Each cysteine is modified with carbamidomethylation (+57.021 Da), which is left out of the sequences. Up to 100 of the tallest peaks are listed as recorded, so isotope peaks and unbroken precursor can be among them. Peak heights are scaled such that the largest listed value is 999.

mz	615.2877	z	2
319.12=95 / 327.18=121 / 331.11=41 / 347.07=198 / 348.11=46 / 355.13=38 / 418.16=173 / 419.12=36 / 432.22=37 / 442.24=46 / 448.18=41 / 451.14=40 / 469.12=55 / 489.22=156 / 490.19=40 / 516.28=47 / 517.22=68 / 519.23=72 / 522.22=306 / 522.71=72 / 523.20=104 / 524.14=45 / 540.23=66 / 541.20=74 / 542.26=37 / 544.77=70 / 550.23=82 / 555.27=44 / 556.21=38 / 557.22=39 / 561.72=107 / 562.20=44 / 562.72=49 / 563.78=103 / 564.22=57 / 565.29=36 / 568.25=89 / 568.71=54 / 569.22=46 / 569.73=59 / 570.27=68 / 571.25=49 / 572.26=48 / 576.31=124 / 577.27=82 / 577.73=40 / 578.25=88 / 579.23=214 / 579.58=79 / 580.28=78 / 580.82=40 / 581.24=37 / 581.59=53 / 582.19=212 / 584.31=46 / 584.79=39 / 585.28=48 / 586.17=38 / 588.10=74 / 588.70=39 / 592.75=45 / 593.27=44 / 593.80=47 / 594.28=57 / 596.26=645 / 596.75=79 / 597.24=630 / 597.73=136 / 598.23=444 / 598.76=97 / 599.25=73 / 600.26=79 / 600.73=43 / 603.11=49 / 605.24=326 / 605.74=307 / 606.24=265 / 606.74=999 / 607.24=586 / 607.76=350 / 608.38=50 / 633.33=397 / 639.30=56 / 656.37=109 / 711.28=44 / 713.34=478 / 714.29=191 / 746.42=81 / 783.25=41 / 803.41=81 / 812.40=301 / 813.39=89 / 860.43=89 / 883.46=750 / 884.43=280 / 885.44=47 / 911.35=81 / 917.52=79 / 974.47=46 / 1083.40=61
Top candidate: WCAVGHAETAK
Probability correct: 99%
Could also be: none found
Monoisotopic mass: 1228.5659 Da | Mass error: -4.1 ppm | Explained intensity: 39% | Bonds covered: 9 of 10
Interpreted peaks: 448.18 y4+; 519.23 y5+ +A; 656.37 y6+ +H; 713.34 y7+ +G; 812.40 y8+ +V; 883.46 y9+ +A; 522.22 y10++ +C; 347.07 b2+ +WC; 418.16 b3+ +A; 517.22 b4+ +V; 711.28 b6+ +GH; 911.35 b8+ +AE; 1083.40 b10+ +TA; 639.30 y6-NH3+; 489.22 a4+; 319.12 a2+ or y3+; 606.74 prec-H2O++; 607.24 prec-NH3++; 419.12 b3+ isotope; 714.29 y7+ isotope; 813.39 y8+ isotope; 884.43 y9+ isotope

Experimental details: Adult wild-type Medaka were either sham-exposed or acutely exposed to 0.5 Gy of caesium-137 gamma radiation, then dissected 24 h later into carcasses, organs and intestines. Tissue proteomes were compared by SDS-PAGE lane fractionation, in-gel tryptic digestion and LC-MS/MS to find radiation-responsive proteins. Proteins were proteolysed with trypsin. Fragment tolerance: 0.5 m/z.